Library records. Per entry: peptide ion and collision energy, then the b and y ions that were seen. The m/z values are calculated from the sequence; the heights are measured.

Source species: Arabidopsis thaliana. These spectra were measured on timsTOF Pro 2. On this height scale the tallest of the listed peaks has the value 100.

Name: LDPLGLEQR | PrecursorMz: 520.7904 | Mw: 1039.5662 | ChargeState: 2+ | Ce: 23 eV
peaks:
303.178(31) y2; 326.171(100) b3; 496.277(47) b5; 602.326(47) y5; 715.410(43) y6
812.462(37) y7; 927.489(5) y8

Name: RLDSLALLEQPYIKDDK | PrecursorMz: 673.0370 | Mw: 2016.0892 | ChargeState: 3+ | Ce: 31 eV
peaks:
439.735(100) y7^2; 505.262(42) y4; 585.336(51) b5; 656.373(51) b6; 769.457(54) b7
781.409(46) y6; 878.462(83) y7; 878.486(24) b15^2; 882.541(41) b8; 1011.583(35) b9
1135.563(41) y9; 1361.731(21) y11

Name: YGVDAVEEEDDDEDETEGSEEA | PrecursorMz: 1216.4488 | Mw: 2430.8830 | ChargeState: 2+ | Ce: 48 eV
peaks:
492.194(85) y5; 506.225(88) b5; 605.293(75) b6; 621.236(76) y6; 722.284(100) y7
734.336(60) b7; 851.326(29) y8; 863.378(45) b8; 966.353(34) y9; 992.421(34) b9
1107.448(34) b10; 1337.502(40) b12

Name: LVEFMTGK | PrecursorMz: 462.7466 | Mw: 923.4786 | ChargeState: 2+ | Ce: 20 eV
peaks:
305.182(75) y3; 436.222(43) y4; 583.291(26) y5; 712.333(100) y6; 811.402(70) y7

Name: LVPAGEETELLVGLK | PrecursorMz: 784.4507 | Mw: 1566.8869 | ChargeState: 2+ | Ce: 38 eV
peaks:
310.213(66) b3; 317.218(73) y3; 438.271(71) b5; 529.371(100) y5; 771.497(33) y7
872.545(44) y8; 1001.588(55) y9; 1130.630(22) y10; 1187.652(59) y11; 1258.689(56) y12
1355.742(37) y13

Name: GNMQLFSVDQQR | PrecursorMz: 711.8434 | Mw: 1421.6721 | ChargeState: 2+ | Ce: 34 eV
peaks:
303.112(100) b3; 431.171(31) b4; 546.263(63) y4; 645.331(66) y5; 732.363(84) y6
879.432(53) y7; 992.516(35) y8; 1120.575(65) y9; 1248.568(55) b11

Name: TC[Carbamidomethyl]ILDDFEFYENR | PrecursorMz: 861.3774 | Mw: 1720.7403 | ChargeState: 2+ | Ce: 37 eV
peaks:
262.086(100) b2; 289.162(88) y2; 375.170(59) b3; 418.204(53) y3; 581.268(91) y4
718.308(68) b6; 728.336(48) y5; 857.379(45) y6; 865.376(20) b7; 1004.447(84) y7
1119.474(71) y8; 1234.501(19) y9; 1347.585(51) y10; 1460.669(39) y11